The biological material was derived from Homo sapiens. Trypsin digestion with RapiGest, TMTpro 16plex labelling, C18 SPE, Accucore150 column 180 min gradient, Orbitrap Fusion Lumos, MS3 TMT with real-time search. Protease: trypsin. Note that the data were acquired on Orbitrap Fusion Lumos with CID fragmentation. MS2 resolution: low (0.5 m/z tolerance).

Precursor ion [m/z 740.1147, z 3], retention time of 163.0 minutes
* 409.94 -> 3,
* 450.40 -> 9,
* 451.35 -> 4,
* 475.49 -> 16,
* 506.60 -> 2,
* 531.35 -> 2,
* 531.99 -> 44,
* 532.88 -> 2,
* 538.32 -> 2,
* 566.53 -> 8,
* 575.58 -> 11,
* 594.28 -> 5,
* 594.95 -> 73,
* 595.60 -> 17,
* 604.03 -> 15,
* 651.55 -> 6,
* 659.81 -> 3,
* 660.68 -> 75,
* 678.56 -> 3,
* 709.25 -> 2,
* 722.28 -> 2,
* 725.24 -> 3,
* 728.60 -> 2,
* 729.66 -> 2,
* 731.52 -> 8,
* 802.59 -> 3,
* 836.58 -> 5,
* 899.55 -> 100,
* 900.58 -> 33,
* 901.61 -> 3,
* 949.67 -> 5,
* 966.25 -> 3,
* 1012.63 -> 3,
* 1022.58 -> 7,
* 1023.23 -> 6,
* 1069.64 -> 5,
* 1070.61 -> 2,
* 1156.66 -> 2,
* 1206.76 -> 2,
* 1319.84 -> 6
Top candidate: (tmtpro)-FLLTGLLSGLPAPQFAIR
Match confidence: 99%
Modified residues: a TMTpro tag on the N-terminus
Monoisotopic mass: 2217.3210 Da
Precursor mass error: +0.6 ppm
Bonds covered: 11 of 17
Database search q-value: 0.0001
Source protein: WD repeat-containing protein 11 (WDR11, Q9BZH6)
Position in protein: 454-471
Organism: Homo sapiens
Order not shown by the fragments: F1-L3, T4-G5, P13-A16
Annotation: 731.52 [y6]; 802.59 [y7]; 899.55 [y8]; 450.40 [y8^2+]; 1012.63 [y9]; 1069.64 [y10]; 1156.66 [y11]; 678.56 [b3]; 836.58 [b5]; 949.67 [b6]; 475.49 [b6^2+]; 531.99 [b7^2+]; 575.58 [b8^2+]; 1206.76 [b9]; 604.03 [b9^2+]; 1319.84 [b10]; 660.68 [b10^2+]; 966.25 [b16^2+]; 1022.58 [b17^2+]; 594.95 [b9-18^2+]; 651.55 [b10-18^2+]; 900.58 [y8 isotope]; 1070.61 [y10 isotope]